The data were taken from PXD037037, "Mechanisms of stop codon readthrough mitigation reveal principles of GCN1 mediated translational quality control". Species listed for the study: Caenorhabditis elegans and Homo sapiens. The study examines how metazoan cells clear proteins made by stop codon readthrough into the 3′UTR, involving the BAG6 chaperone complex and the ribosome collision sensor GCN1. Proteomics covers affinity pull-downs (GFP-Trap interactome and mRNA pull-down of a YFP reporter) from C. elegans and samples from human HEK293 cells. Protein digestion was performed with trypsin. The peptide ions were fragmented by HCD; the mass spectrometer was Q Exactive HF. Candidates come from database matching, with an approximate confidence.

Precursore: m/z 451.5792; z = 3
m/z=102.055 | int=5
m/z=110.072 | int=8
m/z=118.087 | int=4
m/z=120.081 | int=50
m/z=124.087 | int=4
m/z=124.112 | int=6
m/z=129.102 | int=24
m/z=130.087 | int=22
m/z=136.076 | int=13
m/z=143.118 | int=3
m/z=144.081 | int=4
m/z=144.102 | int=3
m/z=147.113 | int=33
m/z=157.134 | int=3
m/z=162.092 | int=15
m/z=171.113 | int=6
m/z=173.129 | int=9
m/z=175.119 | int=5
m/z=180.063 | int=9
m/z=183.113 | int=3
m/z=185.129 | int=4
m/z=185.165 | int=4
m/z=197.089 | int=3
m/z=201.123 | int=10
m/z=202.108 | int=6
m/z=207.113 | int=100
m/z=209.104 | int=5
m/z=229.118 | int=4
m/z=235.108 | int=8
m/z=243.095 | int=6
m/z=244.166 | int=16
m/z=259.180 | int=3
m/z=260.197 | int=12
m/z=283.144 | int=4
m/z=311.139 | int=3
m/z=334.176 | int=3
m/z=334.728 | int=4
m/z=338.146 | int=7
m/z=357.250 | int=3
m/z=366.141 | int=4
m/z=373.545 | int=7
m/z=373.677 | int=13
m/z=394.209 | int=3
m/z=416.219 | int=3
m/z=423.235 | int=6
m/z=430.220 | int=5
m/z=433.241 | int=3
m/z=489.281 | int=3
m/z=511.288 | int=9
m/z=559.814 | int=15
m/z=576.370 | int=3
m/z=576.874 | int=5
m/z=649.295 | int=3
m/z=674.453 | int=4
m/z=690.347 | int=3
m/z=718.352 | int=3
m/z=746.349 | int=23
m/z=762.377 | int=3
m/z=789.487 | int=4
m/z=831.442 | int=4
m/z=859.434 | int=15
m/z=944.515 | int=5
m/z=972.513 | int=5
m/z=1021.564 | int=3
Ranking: {"SFPTDRFEILK": "90%"}
Molecular formula: C63H97N15O18
Cleavages seen: 4 of 10
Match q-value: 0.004
From protein: Translocon-associated protein subunit beta (CELE_K08F4.3, Q21352)
Taxon: Caenorhabditis elegans
Measured neutral mass: 1351.716 Da
Fragment ions: imm E 102.055, imm F 120.081, y1-H2O 129.102, y1-NH3 130.087, y1 147.113, a2 207.113, b2 235.108, y2 260.197, y9+++ 373.545, y8++ 511.288, y9++ 559.814, internal-PTDRFE 746.349, y8 1021.564